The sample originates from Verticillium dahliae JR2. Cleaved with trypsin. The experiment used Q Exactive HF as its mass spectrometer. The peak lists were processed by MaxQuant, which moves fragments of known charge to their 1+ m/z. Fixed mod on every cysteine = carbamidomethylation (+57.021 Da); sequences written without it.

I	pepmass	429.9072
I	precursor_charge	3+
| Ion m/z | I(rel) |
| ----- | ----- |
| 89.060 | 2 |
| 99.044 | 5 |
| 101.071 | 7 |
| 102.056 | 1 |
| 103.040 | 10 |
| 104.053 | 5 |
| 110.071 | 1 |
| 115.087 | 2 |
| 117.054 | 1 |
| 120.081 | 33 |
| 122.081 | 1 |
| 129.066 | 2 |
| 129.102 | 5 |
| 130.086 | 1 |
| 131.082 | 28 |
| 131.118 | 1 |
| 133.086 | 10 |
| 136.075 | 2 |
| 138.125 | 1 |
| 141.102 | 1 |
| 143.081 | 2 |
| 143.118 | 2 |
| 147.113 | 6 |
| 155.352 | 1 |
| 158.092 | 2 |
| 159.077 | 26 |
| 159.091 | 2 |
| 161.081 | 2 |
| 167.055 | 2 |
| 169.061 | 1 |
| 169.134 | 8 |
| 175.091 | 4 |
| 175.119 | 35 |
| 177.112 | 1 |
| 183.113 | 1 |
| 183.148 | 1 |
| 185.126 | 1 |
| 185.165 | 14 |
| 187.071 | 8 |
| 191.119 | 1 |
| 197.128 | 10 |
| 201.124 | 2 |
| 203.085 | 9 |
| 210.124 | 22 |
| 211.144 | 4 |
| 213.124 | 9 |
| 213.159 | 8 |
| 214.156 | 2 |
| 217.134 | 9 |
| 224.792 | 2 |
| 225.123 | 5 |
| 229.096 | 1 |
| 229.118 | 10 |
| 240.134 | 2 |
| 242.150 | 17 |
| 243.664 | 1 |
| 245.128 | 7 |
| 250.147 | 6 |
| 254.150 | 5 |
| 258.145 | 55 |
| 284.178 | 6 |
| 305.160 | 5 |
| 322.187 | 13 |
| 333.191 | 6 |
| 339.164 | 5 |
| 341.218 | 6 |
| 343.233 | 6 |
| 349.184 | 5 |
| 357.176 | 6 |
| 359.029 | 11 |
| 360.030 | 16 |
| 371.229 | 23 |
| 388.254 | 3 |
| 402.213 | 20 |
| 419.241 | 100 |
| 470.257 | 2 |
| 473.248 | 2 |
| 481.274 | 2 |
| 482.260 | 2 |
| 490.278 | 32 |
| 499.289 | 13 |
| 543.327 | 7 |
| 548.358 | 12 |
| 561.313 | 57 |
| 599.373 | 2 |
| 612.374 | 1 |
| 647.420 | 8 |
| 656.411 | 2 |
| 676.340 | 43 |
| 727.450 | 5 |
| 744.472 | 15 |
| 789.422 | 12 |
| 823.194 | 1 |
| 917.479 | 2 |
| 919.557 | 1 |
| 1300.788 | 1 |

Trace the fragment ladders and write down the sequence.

From precursor m/z 429.9072 and charge 3+, the neutral mass comes to 1286.700 Da.

y series, C-terminal residue first, counted from water plus a proton (19.018):
y1 175.119: +156.101 = R
y2 322.187: +147.068 = F
y3 419.241: +97.054 = P
y4 490.278: +71.037 = A
y5 561.313: +71.035 = A
y6 676.340: +115.027 = D
y7 789.422: +113.082 = L/I
y8 917.479: +128.057 = Q
MH+ minus the last y ion: 370.23 = an unresolved gap

b series, reading in from the N-terminus, initial value a proton (1.007):
b2 159.077: +158.070 = a gap (could be A + S, or G + T, in either order)
b3 258.145: +99.068 = V
b4 371.229: +113.084 = L/I
b5 499.289: +128.060 = Q
b6 612.374: +113.085 = L/I

Putting the steps together: [158.070]VLQLDAAPFR. This is not a full sequence. L = Leu or Ile.

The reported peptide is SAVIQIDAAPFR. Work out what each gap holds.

158.070 = SA (calculated 158.069)
Peptide mass: 1286.698 Da (calculated).

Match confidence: 99%
Peaks accounted for: 419.241 = y3 | 561.313 = y5 | 258.145 = b3 | 676.340 = y6 | 175.119 = y1 | 120.081 = imm F | 490.278 = y4 | 131.082 = a2 | 159.077 = b2 | 371.229 = b4 | 210.124 = y3^2+ | 402.213 = y3-NH3 | 242.150 = internal-IQ | 185.165 = internal-VI-CO | 322.187 = y2 | 499.289 = b5 | 789.422 = y7 | 229.118 = internal-ID | 217.134 = internal-PF-CO | 187.071 = internal-DA | 213.159 = internal-VI | 245.128 = internal-PF | 101.071 = imm Q | 343.233 = a4 | 357.176 = internal-QID | 341.218 = internal-VIQ | 305.160 = y2-NH3 | 482.260 = b5-NH3 | 473.248 = y4-NH3 | 917.479 = y8 | 481.274 = b5-H2O | 201.124 = internal-ID-CO | 115.087 = internal-AA-CO | 158.092 = y1-NH3 | 240.134 = b3-H2O | 214.156 = internal-IQ-CO | 143.081 = internal-AA | 612.374 = b6